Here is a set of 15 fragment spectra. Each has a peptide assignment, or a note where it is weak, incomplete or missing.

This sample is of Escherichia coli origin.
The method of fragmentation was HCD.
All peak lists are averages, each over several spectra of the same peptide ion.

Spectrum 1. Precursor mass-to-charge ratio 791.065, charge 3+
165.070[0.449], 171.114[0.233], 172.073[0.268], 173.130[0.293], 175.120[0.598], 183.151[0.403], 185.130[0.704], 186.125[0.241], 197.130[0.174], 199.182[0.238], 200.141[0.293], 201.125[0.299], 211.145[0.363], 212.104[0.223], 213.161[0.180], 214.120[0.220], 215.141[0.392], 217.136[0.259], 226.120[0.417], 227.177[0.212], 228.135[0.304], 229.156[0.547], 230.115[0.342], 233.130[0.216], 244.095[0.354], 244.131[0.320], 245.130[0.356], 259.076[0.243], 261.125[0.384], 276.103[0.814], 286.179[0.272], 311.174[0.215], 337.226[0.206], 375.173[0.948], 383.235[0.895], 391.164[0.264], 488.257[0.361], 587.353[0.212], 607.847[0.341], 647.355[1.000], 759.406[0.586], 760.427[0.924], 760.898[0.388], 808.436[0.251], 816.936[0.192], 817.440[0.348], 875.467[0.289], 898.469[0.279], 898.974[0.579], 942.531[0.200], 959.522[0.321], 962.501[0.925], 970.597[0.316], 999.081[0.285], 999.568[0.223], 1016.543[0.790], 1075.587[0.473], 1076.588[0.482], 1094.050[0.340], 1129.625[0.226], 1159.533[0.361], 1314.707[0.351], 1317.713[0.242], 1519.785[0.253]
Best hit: AIEN[+0.9840]FYISN[+0.9840]NKISDIPEFVR
Confidence: likely, 70%
Runners-up: AIEN[+0.9840]FYISNN[+0.9840]KISDIPEFVR [long shot, 20%]; AIENFYISN[+0.9840]N[+0.9840]KISDIPEFVR [long shot, 10%]
Same sequence; the site is what is uncertain.
Protein: Aspartate ammonia-lyase (aspA, P0AC38)
Annotated peaks (top candidate): 647.355 y5; 962.501 y8; 185.130 b2; 175.120 y1; 898.974 y15++ isotope; 1076.588 y9 isotope; 1075.587 y9; 817.440 y14++ isotope; 1094.050 y18++; 875.467 y7; 898.469 y15++; 286.179 a3; 1519.785 y13; 1317.713 y11; 816.936 y14++

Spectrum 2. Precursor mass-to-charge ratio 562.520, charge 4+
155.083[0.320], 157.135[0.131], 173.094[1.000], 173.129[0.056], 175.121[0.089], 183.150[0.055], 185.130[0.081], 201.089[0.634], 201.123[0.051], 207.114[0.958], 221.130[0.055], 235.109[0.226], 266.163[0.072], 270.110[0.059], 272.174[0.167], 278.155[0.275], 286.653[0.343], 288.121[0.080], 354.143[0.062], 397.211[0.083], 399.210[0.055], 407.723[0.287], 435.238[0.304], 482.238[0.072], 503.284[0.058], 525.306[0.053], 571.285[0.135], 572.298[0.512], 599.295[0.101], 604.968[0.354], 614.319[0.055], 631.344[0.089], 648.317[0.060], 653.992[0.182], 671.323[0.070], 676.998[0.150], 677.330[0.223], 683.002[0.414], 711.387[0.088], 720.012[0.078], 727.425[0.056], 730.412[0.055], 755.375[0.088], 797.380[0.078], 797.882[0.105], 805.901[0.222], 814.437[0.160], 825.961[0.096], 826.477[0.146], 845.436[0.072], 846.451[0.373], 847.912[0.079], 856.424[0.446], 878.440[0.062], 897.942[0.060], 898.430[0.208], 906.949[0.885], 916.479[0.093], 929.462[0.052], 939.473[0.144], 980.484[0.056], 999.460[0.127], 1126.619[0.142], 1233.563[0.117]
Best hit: AESFTTTNRYFDNKHYPR
Confidence: near certain, 99%
Protein: Macrodomain Ori protein (maoP, P0ADN2)
Annotated peaks: 173.094 a2; 207.114 int(SF-CO); 201.089 b2; 572.298 y4; 856.424 y13++; 683.002 y16+++; 286.653 y4++; 435.238 y3; 407.723 y6++; 235.109 int(SF); 805.901 y12++; 653.992 y15+++; 272.174 y2; 814.437 y6; 571.285 y13+++; 175.121 y1; 755.375 y11++; 288.121 b3; 847.912 y13-NH3++; 266.163 int(KH); 270.110 b3-H2O; 980.484 y15++; 399.210 y6-NH3++; 929.462 y7

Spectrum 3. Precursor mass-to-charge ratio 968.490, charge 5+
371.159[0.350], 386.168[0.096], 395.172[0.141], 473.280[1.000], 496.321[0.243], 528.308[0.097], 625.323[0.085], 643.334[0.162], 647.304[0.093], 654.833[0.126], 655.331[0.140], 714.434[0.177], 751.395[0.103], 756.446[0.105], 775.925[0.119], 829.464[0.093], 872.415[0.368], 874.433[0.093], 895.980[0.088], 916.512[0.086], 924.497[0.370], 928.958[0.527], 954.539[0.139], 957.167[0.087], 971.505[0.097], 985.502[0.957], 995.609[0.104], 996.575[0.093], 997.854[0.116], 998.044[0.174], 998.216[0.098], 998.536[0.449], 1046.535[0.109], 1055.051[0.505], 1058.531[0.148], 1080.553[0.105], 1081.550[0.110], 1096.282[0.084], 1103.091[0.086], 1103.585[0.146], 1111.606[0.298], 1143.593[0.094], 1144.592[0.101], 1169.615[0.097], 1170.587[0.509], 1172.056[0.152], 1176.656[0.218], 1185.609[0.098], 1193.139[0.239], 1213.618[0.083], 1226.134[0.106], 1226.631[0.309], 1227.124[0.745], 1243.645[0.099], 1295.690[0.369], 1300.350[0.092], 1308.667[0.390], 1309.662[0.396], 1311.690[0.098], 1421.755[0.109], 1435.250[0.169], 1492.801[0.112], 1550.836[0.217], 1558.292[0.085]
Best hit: ADHAPHVEIERLEMDIIPSGELYLN[+0.9840]FGNALALHLNDDGIQLQR
Confidence: very likely, 85%
Annotated peaks: 985.502 b17++; 1227.124 b22++; 928.958 b16++; 1170.587 b21++; 1309.662 y11 isotope; 1308.667 y11; 924.497 y17++; 872.415 b15++; 371.159 int(PSGE); 714.434 y6; 998.044 y18++; 1435.250 y26++; 1058.531 y9; 1103.585 y20-NH3++; 395.172 b4; 655.331 y11++ isotope; 654.833 y11++; 997.854 b26+++; 1492.801 y13; 1046.535 y19-H2O++; 1421.755 y12; 829.464 y7; 647.304 int(PSGELY); 895.980 y16++; 957.167 y26+++; 1103.091 y20-H2O++

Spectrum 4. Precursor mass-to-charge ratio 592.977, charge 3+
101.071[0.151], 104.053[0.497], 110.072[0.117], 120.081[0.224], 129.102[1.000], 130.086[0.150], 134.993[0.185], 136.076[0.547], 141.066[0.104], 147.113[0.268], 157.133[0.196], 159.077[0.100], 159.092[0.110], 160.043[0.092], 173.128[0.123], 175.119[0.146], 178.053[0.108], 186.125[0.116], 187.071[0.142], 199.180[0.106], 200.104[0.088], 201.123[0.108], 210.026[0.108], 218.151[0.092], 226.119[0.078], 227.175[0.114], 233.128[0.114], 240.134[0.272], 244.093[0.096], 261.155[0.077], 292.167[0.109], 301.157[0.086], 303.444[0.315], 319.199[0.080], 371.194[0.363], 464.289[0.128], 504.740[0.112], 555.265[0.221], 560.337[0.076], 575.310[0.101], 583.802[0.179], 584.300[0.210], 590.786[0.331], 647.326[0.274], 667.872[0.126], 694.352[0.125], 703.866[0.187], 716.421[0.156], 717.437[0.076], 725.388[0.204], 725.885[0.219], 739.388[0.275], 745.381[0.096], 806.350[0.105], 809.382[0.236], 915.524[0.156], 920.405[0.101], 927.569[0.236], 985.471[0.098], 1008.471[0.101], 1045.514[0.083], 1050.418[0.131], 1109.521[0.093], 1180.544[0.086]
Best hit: ADIAIIATAQN[+0.9840]GNKM[+15.9949]TK
Confidence: near certain, 98%
Protein: Uncharacterized lipoprotein YajG (yajG, P0ADA5)
Annotated peaks: 129.102 y1-H2O; 104.053 imm M; 371.194 b4; 590.786 y11++; 739.388 y14++; 647.326 y12++; 147.113 y1; 809.382 y7; 555.265 y10++; 703.866 y13++; 101.071 imm Q; 130.086 y1-NH3; 187.071 b2; 694.352 y6; 504.740 y9++; 920.405 y8-NH3; 1008.471 y9; 159.077 a2; 745.381 y7-CH4SO; 1109.521 y10; 1180.544 y11; 1045.514 y10-CH4SO

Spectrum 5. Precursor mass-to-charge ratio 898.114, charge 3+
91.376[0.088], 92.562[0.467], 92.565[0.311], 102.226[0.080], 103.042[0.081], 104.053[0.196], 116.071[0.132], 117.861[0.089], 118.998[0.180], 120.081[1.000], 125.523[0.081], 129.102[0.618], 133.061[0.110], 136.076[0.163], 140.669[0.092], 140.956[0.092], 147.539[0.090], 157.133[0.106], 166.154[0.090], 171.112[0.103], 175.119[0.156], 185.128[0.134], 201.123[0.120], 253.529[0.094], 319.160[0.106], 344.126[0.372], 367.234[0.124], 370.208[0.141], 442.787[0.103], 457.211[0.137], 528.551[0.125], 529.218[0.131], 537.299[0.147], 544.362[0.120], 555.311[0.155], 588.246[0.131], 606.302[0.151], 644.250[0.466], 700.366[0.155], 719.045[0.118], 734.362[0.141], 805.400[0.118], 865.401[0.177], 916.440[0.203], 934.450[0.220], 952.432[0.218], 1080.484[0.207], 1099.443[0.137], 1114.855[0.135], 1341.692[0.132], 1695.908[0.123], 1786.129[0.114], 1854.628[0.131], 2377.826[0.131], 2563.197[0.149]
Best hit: ALNALGATPMDLMSILQSMQSAGCLR
Confidence: very likely, 90%
Protein: Flagellar P-ring protein (flgI, P0A6S3)
Annotated peaks: 952.432 y9; 1080.484 y10; 104.053 imm M; 865.401 y8; 175.119 y1; 606.302 y6; 734.362 y7; 370.208 b4; 185.128 b2; 157.133 a2

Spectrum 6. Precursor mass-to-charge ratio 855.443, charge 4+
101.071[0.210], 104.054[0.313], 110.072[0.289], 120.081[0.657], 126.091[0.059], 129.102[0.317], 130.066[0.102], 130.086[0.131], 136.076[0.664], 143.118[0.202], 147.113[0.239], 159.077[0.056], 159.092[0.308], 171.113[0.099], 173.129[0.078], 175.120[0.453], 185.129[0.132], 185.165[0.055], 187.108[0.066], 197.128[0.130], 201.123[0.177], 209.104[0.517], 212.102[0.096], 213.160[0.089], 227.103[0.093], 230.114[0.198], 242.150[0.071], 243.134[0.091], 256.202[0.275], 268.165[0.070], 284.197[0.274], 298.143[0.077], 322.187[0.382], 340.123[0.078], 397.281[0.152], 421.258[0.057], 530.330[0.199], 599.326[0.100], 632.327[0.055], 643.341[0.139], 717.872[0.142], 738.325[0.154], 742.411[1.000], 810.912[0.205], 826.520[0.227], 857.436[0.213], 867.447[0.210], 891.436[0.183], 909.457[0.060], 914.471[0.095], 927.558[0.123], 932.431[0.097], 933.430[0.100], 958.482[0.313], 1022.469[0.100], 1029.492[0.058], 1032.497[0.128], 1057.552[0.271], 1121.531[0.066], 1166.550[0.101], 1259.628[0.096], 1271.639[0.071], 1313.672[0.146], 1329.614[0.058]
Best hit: AHIVTLNTPSREDWLTQ[+0.9840]LADVVTDPDELLR
Confidence: likely, 65%
Runners-up: AHIVTLN[+0.9840]TPSREDWLTQLADVVTDPDELLR [long shot, 25%]
Same sequence; the site is what is uncertain.
Protein: L-lysine 2,3-aminomutase (epmB, P39280)
Annotated peaks (top candidate): 742.411 y6; 209.104 b2; 175.120 y1; 322.187 b3; 958.482 y8; 159.092 imm W; 110.072 imm H; 1057.552 y9; 857.436 y7; 867.447 b15++; 810.912 b14++; 530.330 y4; 201.123 int(VT); 717.872 b13++; 185.129 int(LA); 243.134 int(Q[+0.9840]L); 213.160 int(IV); 173.129 int(VT-CO); 1271.639 y11; 909.457 b16-NH3++; 421.258 b4; 185.165 int(IV-CO)

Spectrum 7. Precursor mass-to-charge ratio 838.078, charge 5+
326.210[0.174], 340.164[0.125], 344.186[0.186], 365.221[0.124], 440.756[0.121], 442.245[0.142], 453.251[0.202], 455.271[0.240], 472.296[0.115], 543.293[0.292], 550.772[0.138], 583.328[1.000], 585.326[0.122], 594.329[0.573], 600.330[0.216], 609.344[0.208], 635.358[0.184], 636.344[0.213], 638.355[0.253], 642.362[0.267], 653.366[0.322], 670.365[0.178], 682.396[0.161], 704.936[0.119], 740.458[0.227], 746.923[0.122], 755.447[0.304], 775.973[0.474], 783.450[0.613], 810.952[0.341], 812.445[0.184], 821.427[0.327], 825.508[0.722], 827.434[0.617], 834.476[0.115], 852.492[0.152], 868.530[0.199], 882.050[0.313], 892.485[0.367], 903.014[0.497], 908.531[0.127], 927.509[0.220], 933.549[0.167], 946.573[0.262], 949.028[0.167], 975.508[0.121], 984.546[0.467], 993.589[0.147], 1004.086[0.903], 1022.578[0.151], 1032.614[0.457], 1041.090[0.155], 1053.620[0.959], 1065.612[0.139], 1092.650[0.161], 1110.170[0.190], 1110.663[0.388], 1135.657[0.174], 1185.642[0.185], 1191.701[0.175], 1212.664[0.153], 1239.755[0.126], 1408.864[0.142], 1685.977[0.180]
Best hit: AIPKEMLPIVDKPMIQYIVDEIVAAGIKEILLVTHASK
Confidence: near certain, 99%
Protein: UTP--glucose-1-phosphate uridylyltransferase (galF, P0AAB6)
Annotated peaks: 1053.620 y20++; 1004.086 y19++; 825.508 y16++; 783.450 b7; 903.014 b16++; 775.973 y15++; 984.546 b17++; 1110.663 y10; 882.050 y17++; 755.447 y7; 543.293 y5; 642.362 y6; 946.573 y18++; 455.271 int(MLPI); 740.458 y14++; 868.530 y8; 1110.170 y21++; 670.365 b6; 1191.701 y22++; 1092.650 b10; 1041.090 b18++; 1212.664 b21++; 993.589 b9; 1408.864 y13; 442.245 y4; 440.756 b8++; 704.936 y13++; 834.476 precursor-H2O^5

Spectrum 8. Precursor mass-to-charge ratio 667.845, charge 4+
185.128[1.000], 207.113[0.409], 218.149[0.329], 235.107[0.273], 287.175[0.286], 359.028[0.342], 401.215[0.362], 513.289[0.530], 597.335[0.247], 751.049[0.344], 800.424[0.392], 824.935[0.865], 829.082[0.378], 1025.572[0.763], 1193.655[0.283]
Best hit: ALFSGGEETKPTEQPAPKAEAKPER
Confidence: very likely, 90%
Protein: Ribonuclease E (rne, P21513)
Annotated peaks: 185.128 b2; 824.935 y15++; 1025.572 y9; 513.289 y9++; 207.113 int(FS-CO); 800.424 y7; 401.215 y3; 1193.655 y11; 235.107 int(FS); 597.335 y11++

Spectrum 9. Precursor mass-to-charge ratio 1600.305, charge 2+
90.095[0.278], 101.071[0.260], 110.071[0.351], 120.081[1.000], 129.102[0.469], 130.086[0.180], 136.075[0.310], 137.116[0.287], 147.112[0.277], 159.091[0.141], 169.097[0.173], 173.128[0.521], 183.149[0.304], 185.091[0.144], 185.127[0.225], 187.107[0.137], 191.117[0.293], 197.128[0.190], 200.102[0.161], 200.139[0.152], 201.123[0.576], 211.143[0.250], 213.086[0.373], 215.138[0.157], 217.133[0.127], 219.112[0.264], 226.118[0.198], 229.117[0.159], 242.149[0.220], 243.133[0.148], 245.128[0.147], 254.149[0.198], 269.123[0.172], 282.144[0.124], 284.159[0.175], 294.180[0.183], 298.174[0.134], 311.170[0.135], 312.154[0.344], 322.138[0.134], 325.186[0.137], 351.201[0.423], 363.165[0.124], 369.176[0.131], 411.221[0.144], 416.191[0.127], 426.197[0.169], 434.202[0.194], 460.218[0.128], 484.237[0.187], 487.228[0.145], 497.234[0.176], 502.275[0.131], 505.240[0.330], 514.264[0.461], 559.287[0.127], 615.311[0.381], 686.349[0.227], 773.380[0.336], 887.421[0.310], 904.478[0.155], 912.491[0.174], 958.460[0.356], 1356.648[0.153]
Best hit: AFSQAVSGLNAAATNLDVIGNNIANSATYGFK
Confidence: very likely, 90%
Protein: Flagellar hook protein FlgE (flgE, P75937)
Annotated peaks: 120.081 imm F; 201.123 int(LD-CO); 129.102 y1-H2O; 514.264 y4; 351.201 y3; 615.311 y5; 958.460 y9; 773.380 y7; 505.240 b5; 887.421 y8; 136.075 imm Y; 191.117 a2; 147.112 y1; 219.112 b2; 101.071 imm Q; 686.349 y6; 185.127 int(IA); 434.202 b4; 294.180 y2; 130.086 y1-NH3; 497.234 y4-NH3; 169.097 int(VS-H2O); 200.102 int(QA); 229.117 int(LD); 1356.648 y13; 487.228 b5-H2O; 187.107 int(VS); 322.138 int(TYG); 416.191 b4-H2O; 363.165 int(FSQ)

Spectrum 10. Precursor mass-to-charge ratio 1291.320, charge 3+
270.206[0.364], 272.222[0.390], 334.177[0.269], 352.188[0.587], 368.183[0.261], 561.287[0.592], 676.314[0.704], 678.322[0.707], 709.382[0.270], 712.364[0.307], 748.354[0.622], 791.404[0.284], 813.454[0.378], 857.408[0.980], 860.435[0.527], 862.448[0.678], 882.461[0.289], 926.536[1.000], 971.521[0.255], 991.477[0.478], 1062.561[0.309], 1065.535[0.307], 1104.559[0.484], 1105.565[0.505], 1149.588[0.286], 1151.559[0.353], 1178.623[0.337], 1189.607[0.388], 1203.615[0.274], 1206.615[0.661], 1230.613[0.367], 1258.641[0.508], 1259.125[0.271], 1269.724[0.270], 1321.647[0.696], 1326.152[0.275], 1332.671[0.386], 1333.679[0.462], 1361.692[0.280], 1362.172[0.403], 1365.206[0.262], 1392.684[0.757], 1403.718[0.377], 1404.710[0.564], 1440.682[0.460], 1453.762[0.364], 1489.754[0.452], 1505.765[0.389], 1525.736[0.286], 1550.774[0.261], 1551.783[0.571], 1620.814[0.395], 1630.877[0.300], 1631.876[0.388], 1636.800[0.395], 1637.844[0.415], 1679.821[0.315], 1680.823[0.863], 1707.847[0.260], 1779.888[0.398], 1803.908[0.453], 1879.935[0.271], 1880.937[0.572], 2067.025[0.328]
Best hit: ALPTYGPLLPAAVTSAN[+0.9840]PQEATAMLADGSTVALSMEGVR
Confidence: very likely, 90%
Annotated peaks: 926.536 b9; 1392.684 y14; 678.322 y6; 1321.647 y13; 862.448 y8; 1206.615 y12; 1880.937 y19 isotope; 1636.800 y16; 1505.765 y15; 1189.607 y12-NH3; 813.454 b8; 1062.561 y10; 1149.588 y11; 791.404 y7; 1879.935 y19; 1707.847 y17

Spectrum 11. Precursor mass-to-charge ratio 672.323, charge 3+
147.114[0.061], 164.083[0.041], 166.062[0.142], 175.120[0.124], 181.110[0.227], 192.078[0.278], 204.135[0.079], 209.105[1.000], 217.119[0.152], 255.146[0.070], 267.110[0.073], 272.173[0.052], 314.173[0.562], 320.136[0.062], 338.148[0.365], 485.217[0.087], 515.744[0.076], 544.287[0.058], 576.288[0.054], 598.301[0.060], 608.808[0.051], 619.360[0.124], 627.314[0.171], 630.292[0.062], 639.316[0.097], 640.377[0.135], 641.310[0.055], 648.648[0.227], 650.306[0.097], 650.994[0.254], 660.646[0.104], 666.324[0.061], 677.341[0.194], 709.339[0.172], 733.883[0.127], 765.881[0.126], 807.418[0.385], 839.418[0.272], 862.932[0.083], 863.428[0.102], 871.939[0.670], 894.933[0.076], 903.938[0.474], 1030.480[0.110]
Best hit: AHEFLHEM[+15.9949]NRDVFTPR
Confidence: near certain, 99%
Protein: Trehalose-6-phosphate hydrolase (treC, P28904)
Annotated peaks: 209.105 b2; 871.939 y14-CH4SO++; 903.938 y14++; 807.418 y13-CH4SO++; 338.148 b3; 839.418 y13++; 650.994 precursor-CH4SO+++; 181.110 a2; 648.648 y15+++; 677.341 y11-CH4SO++; 709.339 y11++; 733.883 y12-CH4SO++; 765.881 y12++; 175.120 y1; 619.360 y5; 485.217 b4; 894.933 y14-H2O++; 267.110 int(HE); 255.146 y2-NH3; 320.136 b3-H2O; 666.324 precursor-H2O+++; 598.301 b5; 544.287 y9-CH4SO++; 576.288 y9++; 272.173 y2

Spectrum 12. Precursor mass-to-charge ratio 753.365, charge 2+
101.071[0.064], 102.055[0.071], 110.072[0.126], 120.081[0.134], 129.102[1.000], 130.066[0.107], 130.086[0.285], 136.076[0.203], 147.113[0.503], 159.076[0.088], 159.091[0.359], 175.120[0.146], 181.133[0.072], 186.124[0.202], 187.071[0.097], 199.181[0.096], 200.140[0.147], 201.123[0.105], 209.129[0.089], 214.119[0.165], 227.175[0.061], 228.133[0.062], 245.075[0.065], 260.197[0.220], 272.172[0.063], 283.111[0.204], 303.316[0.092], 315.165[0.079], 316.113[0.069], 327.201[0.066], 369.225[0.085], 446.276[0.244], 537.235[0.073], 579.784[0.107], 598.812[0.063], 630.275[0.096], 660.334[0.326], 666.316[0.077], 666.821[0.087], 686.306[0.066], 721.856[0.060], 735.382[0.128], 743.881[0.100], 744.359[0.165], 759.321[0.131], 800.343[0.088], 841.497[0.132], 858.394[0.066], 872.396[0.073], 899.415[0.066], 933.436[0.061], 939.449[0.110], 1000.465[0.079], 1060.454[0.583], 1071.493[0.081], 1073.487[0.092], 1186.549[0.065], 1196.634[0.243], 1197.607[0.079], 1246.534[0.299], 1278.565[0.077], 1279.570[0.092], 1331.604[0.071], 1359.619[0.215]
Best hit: ADEATRDVSDWLK
Confidence: near certain, 99%
Annotated peaks: 129.102 y1-H2O; 1060.454 b10; 147.113 y1; 159.091 imm W; 660.334 y11++; 1246.534 b11; 130.086 y1-NH3; 446.276 y3; 260.197 y2; 1359.619 b12; 744.359 precursor-H2O++; 759.321 b7; 187.071 b2; 159.076 a2; 102.055 imm E; 316.113 b3; 858.394 b8

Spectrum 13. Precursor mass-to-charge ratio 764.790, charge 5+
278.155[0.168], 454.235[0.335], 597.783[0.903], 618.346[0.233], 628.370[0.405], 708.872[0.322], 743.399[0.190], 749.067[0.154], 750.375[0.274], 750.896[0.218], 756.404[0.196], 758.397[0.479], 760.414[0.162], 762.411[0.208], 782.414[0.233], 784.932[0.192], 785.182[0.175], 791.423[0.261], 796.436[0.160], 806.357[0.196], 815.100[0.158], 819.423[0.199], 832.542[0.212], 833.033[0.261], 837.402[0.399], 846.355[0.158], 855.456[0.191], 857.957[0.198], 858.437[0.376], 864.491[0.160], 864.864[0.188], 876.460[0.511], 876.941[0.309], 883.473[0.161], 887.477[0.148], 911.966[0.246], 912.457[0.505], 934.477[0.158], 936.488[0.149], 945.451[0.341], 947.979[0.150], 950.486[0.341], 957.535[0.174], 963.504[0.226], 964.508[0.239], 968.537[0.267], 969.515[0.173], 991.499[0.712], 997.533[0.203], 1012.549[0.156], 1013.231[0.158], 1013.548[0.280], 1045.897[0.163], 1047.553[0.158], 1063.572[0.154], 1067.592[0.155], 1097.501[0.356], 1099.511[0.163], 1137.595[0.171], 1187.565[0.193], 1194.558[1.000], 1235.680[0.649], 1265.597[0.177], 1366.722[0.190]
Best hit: AKKQDPSGAFVWTTYAALQSLQAGLNQSDDPAEIAK
Confidence: very likely, 90%
Protein: Leu/Ile/Val-binding protein (livJ, P0AD96)
Annotated peaks: 876.460 b16++; 912.457 b17++ isotope; 628.370 y6; 858.437 y8; 945.451 y9; 708.872 b13++; 911.966 b17++; 750.896 b14-NH3++; 1187.565 y11; 743.399 y7; 883.473 b9; 934.477 y18-NH3++; 1012.549 b10-H2O

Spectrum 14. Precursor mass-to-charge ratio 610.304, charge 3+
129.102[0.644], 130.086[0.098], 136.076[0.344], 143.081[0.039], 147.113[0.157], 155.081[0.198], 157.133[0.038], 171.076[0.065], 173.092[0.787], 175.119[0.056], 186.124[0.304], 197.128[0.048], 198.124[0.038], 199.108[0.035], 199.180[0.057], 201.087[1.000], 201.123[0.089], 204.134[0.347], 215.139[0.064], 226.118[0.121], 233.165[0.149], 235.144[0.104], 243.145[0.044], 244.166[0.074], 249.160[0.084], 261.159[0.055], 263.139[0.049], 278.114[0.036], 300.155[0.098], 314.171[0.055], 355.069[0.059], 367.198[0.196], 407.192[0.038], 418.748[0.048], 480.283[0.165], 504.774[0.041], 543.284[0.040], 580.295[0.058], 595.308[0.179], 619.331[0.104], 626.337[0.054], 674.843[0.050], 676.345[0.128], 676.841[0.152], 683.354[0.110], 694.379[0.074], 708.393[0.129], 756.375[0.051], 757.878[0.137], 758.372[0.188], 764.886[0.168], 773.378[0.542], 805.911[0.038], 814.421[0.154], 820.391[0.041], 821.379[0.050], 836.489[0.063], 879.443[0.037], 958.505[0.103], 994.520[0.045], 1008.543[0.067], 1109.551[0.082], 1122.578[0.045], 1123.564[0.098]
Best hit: AEVYN[+0.9840]KDGN[+0.9840]KLDLYGK
Confidence: near certain, 99%
Annotated peaks: 201.087 b2; 173.092 a2; 129.102 y1-H2O; 204.134 y2; 136.076 imm Y; 186.124 y2-H2O; 367.198 y3; 595.308 y5; 480.283 y4; 147.113 y1; 708.393 y6; 235.144 int(VY-CO); 1123.564 y10; 130.086 y1-NH3; 300.155 b3; 1008.543 y9; 836.489 y7; 626.337 y11++; 756.375 y13-H2O++; 674.843 y12-H2O++; 263.139 int(VY); 418.748 y7++; 504.774 y9++; 805.911 y14-H2O++; 407.192 int(YN[+0.9840]K)

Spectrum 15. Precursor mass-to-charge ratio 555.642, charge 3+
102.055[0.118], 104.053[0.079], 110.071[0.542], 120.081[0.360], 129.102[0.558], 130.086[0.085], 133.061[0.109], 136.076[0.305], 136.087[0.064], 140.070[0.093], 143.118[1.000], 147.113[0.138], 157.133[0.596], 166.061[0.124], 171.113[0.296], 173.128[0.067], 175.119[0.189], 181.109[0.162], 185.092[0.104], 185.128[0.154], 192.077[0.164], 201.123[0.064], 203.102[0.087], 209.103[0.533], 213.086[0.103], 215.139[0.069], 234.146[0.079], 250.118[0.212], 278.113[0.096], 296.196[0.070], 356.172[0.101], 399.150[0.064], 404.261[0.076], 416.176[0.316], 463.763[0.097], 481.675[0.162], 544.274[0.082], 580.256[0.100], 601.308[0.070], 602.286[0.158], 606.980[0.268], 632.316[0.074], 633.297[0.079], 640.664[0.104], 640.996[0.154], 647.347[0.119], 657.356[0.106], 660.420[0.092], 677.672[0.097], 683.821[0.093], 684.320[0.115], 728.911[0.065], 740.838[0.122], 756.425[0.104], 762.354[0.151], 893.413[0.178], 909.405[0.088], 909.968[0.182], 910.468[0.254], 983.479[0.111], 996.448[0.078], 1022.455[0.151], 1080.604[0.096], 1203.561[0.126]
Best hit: AHFTKPNIVIKPN[+0.9840]AN
Confidence: toss-up, 60%
Runners-up: AHFTKPNIVIKPNAN[+0.9840] [long shot, 35%]
Same sequence; the site is what is uncertain.
Annotated peaks (top candidate): 110.071 imm H; 209.103 b2; 120.081 imm F; 416.176 y4; 181.109 a2; 133.061 y1; 657.356 y6; 756.425 y7; 356.172 b3; 1080.604 y10; 544.274 y5; 728.911 y13++; 399.150 y4-NH3